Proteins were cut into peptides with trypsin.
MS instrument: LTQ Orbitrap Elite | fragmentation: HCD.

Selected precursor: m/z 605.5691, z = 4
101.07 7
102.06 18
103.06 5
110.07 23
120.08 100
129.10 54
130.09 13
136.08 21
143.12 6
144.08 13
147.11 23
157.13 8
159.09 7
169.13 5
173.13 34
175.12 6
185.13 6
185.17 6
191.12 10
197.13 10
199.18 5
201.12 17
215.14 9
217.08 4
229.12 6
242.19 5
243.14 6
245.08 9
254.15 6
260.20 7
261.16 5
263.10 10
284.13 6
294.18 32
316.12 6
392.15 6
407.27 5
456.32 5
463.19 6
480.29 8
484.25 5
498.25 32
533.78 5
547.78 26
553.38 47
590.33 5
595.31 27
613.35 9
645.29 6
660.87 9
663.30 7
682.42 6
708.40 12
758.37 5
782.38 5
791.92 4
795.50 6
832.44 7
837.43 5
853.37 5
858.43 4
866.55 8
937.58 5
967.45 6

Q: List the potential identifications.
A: LKGEDSDLHVIIFDELDSVFK
Confidence in the match: 99%

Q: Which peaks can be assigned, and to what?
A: y1+ at 147.11; y2+ at 294.18; y3++ at 197.13; y4+ at 480.29; y5+ at 595.31; y6+ at 708.40; b2+ at 242.19; b8+ at 858.43; b9++ at 498.25; b10++ at 547.78; b12++ at 660.87; b14++ at 791.92; y1-H2O+ at 129.10; y1-NH3+ at 130.09; internal EL-CO at 215.14; internal ED-CO at 217.08; internal DL at 229.12; internal EL at 243.14; internal ED at 245.08; internal FD at 263.10; internal FDE at 392.15; imm E at 102.06; imm H at 110.07; imm F at 120.08
Probably co-isolated: TVFDEAIVAALEPPVIK [z=3] - b2+ at 201.12; y2+ at 260.20; y4+ at 456.32; y5+ at 553.38; b6+ at 663.30; y6+ at 682.42; y7+ at 795.50; y8+ at 866.55; y9+ at 937.58